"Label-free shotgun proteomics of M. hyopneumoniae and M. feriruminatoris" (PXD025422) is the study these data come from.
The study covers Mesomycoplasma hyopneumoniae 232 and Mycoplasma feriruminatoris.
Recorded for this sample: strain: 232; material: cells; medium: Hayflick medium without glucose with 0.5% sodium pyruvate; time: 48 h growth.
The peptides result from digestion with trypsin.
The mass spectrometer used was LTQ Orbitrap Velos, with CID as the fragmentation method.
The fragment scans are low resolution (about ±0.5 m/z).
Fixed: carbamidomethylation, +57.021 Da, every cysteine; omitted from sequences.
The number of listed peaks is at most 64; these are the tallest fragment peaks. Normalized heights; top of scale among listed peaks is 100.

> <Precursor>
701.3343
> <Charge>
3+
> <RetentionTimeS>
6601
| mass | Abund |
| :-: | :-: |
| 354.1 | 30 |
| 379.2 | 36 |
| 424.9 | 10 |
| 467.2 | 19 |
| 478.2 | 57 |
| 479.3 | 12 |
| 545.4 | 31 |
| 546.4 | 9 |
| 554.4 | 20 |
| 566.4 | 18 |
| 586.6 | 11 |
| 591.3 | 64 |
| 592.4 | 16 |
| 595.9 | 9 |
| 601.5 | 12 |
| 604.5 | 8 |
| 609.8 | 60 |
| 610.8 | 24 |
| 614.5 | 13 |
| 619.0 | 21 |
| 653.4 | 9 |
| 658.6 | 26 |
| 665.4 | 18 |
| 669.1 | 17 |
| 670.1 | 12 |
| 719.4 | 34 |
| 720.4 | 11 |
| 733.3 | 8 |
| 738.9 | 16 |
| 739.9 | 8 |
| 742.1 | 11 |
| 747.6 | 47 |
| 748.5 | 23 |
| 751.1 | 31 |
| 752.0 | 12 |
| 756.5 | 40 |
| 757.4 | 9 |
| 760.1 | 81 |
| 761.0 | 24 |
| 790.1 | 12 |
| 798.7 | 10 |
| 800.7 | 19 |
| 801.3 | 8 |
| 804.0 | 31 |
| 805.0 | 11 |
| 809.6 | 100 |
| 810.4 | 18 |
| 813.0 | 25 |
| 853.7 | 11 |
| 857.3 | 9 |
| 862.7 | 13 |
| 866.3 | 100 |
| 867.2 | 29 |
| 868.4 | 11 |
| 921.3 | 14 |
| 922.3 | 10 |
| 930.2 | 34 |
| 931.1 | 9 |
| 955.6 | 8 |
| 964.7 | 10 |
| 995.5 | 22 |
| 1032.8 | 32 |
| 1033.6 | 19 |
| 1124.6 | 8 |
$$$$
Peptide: ENQLVENLEEFQLVGFR with a calcium ion in place of two protons (+37.947 Da); the site is not settled
Match probability: 90%
Protein's organism: Mesomycoplasma hyopneumoniae
Neutral mass: 2100.981 Da
Peak identities: y3 +GFR = 379.2; y4 +V = 478.2; y5 +L = 591.3; y6 +Q = 719.4; y8 +EF = 995.5; y9 +E = 1124.6; y12^2 +E(ca)NL = 760.1; y13^2 +V = 809.6; y15^2 +QL = 930.2; b12^2 = 756.5; b13^2 +L = 813.0; b3-H2O = 354.1; b4-H2O = 467.2; b9-H2O^2 = 545.4; b10-H2O^2 = 609.8; b12-H2O^2 = 747.6; b13-H2O^2 = 804.0; b9^2 or y9-NH3^2 = 554.4; y14^2 or y7 = 866.3; y4 M+1 = 479.3; y5 M+1 = 592.4; y6 M+1 = 720.4